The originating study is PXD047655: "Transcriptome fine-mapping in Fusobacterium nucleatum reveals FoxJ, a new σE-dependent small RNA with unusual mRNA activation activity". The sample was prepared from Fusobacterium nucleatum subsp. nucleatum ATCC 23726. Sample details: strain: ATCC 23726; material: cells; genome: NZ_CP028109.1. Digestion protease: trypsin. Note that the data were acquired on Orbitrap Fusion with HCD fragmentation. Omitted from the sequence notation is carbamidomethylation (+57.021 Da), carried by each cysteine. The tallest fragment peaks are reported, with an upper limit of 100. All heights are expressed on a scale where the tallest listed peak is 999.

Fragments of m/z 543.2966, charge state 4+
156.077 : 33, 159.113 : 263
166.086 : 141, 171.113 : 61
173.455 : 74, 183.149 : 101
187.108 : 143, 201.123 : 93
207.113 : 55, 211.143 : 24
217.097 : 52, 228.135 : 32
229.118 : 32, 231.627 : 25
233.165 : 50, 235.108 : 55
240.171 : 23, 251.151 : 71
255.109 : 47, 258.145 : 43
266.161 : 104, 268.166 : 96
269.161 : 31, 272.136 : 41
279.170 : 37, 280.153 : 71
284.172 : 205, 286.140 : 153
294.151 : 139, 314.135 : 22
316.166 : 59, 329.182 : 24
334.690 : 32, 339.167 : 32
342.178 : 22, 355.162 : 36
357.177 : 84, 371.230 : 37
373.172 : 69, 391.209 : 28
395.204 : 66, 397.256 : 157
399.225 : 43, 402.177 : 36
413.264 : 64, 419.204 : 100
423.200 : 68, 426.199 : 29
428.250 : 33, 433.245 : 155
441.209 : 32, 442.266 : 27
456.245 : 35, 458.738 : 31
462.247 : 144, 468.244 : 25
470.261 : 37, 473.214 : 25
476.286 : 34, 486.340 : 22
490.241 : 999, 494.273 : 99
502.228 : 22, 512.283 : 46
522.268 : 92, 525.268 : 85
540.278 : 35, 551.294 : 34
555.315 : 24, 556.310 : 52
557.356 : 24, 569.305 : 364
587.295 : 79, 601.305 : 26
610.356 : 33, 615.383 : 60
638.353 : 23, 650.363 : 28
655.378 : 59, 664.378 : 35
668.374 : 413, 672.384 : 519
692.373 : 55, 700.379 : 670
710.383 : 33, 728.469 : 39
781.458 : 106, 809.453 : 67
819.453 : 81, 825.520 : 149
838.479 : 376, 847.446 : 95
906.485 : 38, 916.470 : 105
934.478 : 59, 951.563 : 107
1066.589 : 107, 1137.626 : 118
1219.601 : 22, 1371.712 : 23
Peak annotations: 284.172: y2 +HK | 397.256: y3 +L | 512.283: y4 +D | 569.305: y5 +G | 668.374: y6 +V | 334.690: y6++ | 781.458: y7 +I | 838.479: y8 +G | 951.563: y9 +L | 476.286: y9++ | 1066.589: y10 +D | 1137.626: y11 +A | 272.136: b2 +DR | 419.204: b3 +F | 490.241: b4 +A | 587.295: b5 +P | 294.151: b5++ | 700.379: b6 +I | 847.446: b7 +F | 934.478: b8 +S | 1219.601: b11 +VAD | 266.161: y2-H2O | 494.273: y4-H2O | 551.294: y5-H2O | 650.363: y6-H2O | 255.109: b2-NH3 | 402.177: b3-NH3 | 473.214: b4-NH3 | 342.178: b6-NH3++ | 916.470: b8-H2O | 458.738: b8-H2O++ | 601.305: b11-H2O++ | 1371.712: b13-H2O | 391.209: a3 | 462.247: a4 | 672.384: a6 | 819.453: a7 | 906.485: a8 | 159.113: SV-CO internal | 171.113: VA internal | 183.149: PI-CO internal | 187.108: SV internal | 201.123: DL-CO internal | 207.113: FS-CO internal | 211.143: PI internal | 217.097: FS-H2O internal | 229.118: DL internal | 235.108: FS internal | 251.151: LH internal | 258.145: SVA internal | 286.140: VAD internal | 316.166: FAP internal | 357.177: ADLG internal | 373.172: SVAD internal | 399.225: VADL internal | 423.200: GDLH internal
Plausible peptides:
1. DRFAPIFSVADLGIVGDLHK - confident, 99%
Elemental formula: C100H156N26O28
Calculated mass: 2169.1582 Da
Precursor error: -0.4 ppm
Matched intensity: 77%
Bonds covered: 17 of 19
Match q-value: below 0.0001
Organism: Fusobacterium nucleatum
Precursor neutral mass: 2169.157 Da
Stretches of unproven order: D1-R2, H19-K20